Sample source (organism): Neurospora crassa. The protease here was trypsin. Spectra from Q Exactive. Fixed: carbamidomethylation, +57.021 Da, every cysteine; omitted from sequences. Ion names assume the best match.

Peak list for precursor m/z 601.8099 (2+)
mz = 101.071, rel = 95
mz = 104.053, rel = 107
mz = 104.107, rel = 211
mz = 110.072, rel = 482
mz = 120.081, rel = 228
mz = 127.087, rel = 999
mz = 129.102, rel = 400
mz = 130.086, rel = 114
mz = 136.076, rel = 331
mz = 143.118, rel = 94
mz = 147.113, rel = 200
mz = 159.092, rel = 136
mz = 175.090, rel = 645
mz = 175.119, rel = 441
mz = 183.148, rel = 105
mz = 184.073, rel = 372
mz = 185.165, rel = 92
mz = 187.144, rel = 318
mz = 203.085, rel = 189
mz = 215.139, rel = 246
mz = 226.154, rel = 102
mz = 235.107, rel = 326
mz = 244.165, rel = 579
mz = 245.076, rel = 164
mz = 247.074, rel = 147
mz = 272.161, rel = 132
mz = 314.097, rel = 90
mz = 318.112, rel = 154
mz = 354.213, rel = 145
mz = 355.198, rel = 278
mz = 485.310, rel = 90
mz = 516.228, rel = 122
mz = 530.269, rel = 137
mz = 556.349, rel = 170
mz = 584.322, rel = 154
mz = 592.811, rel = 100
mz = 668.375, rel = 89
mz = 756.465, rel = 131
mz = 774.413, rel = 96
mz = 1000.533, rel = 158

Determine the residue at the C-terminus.
Lysine [K].

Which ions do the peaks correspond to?
y1 = 147.113, y2 = 244.165, y4 = 485.310, y5 = 556.349, y7 = 756.465, y9 = 1000.533, b2 = 203.085, b3 = 318.112, y1-H2O = 129.102, y1-NH3 = 130.086, y2-H2O = 226.154, y3-H2O = 354.213, y3-NH3 = 355.198, a2 = 175.090, int(SLA) = 272.161, imm. Q = 101.071, imm. M = 104.053

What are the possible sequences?
AMDESLALQPK
Match confidence: 0.99

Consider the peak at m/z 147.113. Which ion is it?
The identity of the m/z 147.113 peak is y1: the last residue (K), charge 1+.

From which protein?
Nitrate reductase [NADPH] (nit-3, P08619), residues 522 to 532.

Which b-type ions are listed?
b2 and b3.

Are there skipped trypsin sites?
Missed sites: 0.